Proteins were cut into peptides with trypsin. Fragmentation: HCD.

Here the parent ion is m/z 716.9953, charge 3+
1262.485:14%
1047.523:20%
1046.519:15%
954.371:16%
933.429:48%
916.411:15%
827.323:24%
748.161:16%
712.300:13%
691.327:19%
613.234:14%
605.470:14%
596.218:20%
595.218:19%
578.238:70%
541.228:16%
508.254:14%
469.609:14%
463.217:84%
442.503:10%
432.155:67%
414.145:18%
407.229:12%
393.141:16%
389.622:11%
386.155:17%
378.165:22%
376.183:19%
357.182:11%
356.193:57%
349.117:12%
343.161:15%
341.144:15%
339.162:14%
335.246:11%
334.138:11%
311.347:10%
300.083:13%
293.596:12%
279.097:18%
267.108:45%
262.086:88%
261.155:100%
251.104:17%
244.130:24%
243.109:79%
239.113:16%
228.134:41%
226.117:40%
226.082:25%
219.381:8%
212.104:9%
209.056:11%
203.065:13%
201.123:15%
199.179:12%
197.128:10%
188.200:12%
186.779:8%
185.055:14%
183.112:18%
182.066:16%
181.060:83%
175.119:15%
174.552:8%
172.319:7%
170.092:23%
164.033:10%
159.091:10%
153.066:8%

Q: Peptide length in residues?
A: Length: 18 residues.

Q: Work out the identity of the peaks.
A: [(261.155, "y(2) +NK"), (376.183, "y(3) +D"), (463.217, "y(4) +S"), (578.238, "y(5) +D"), (691.327, "y(6) +I"), (933.429, "y(8) +NQ"), (1046.519, "y(9) +I"), (262.086, "b(2) +NM(+15.99)"), (349.117, "b(3) +S"), (613.234, "b(5) +TY"), (712.300, "b(6) +V"), (827.323, "b(7) +D"), (244.130, "y(2)-NH3"), (916.411, "y(8)-NH3"), (432.155, "b(4)-H2O"), (595.218, "b(5)-H2O"), (356.193, "internal-INQ"), (378.165, "internal-YVD"), (541.228, "internal-YVDY"), (1047.523, "y(9) isotope")]

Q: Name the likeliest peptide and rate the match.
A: NM(+15.99)STYVDYIINQIDSDNK
Confidence: 0.99

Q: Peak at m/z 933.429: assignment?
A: The ion at m/z 933.429 is y(8), corresponding to the last 8 residues (NQIDSDNK), charge 1+.

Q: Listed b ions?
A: b2, b3, b5, b6 and b7.